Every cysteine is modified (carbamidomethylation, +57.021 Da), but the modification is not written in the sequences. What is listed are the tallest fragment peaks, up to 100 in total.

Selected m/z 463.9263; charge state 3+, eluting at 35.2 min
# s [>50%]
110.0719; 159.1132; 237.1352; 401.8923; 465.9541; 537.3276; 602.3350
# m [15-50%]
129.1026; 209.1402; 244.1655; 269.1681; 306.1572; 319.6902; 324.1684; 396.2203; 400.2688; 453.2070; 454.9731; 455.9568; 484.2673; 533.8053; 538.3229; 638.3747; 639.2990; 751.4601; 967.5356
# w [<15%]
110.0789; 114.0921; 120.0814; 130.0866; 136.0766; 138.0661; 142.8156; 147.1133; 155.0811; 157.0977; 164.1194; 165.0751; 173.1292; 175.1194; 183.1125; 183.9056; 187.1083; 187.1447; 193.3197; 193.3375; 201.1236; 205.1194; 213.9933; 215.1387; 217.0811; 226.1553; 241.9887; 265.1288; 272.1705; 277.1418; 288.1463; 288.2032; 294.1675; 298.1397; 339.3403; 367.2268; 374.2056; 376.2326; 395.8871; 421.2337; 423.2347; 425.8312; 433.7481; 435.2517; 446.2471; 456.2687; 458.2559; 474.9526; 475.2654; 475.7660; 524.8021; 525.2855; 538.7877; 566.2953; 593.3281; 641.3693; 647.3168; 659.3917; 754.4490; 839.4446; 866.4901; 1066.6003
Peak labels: 110.0719 [imm. H]; 129.1026 [y1-18]; 130.0866 [y1-17]; 147.1133 [y1]; 159.1132 [a2]; 173.1292 [internal-VT-28]; 183.1125 [internal-VT-18]; 187.1083 [b2]; 187.1447 [internal-LT-28]; 201.1236 [internal-VT]; 209.1402 [internal-VH-28]; 215.1387 [internal-LT]; 217.0811 [internal-TD]; 226.1553 [y2-18]; 237.1352 [internal-VH]; 244.1655 [y2]; 269.1681 [y4^2]; 294.1675 [internal-HR]; 306.1572 [b3-18]; 319.6902 [y5^2]; 324.1684 [b3]; 367.2268 [y6-18^2]; 376.2326 [y6^2]; 400.2688 [y3]; 401.8923 [y10^3]; 423.2347 [b4]; 433.7481 [y7^2]; 453.2070 [internal-HVTD]; 458.2559 [precursor-17^3]; 475.2654 [y8-18^2]; 484.2673 [y8^2]; 524.8021 [y9-18^2]; 525.2855 [y9-17^2]; 533.8053 [y9^2]; 537.3276 [y4]; 593.3281 [y10-18^2]; 602.3350 [y10^2]; 638.3747 [y5]; 751.4601 [y6]; 866.4901 [y7]; 967.5356 [y8]; 1066.6003 [y9]
Proposed sequence: SVHVTDLTHRPK 99%
Mods: none
Chemical formula: C60H100N20O18
Intensity explained: 73%
Source protein: Myeloid cell surface antigen CD33 (CD33, P20138)

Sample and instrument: The sample analysed here came from Homo sapiens. Fragmentation technique: HCD.